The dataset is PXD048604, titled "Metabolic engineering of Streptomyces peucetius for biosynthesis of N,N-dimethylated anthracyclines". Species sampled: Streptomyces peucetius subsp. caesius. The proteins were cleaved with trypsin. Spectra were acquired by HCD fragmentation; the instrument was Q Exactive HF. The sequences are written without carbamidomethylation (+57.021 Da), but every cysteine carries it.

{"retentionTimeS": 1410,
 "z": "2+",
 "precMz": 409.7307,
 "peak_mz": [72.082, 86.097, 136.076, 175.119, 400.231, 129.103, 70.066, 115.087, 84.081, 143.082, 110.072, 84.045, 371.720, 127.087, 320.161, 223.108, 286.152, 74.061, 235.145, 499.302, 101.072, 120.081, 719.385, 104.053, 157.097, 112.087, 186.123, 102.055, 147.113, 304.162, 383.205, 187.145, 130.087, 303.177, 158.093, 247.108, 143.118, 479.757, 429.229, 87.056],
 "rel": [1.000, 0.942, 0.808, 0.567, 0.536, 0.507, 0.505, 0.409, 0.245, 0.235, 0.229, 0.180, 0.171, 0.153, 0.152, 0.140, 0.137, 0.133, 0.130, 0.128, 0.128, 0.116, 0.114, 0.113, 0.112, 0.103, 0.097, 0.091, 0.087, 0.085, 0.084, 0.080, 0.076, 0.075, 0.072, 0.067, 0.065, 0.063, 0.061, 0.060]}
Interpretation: VGYVPQR 0.99
Formula: C37H59N11O10
Calculated mass: 817.4446 Da
Mass error: +2.7 ppm
Bonds covered: 6 of 6
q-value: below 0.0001
From protein: Metal ABC transporter ATP-binding protein (OGH68_11370, A0ABY6I7S2)
Position in protein: 79-85
Ion assignments: 175.12 -> y1, 303.18 -> y2, 400.23 -> y3, 499.30 -> y4, 719.39 -> y6, 157.10 -> b2, 320.16 -> b3, 158.09 -> y1-NH3, 286.15 -> y2-NH3, 383.21 -> y3-NH3, 129.10 -> a2, 70.07 -> immonium P, 72.08 -> immonium V, 84.05 -> immonium Q-NH3, 101.07 -> immonium Q, 112.09 -> immonium R-NH3, 136.08 -> immonium Y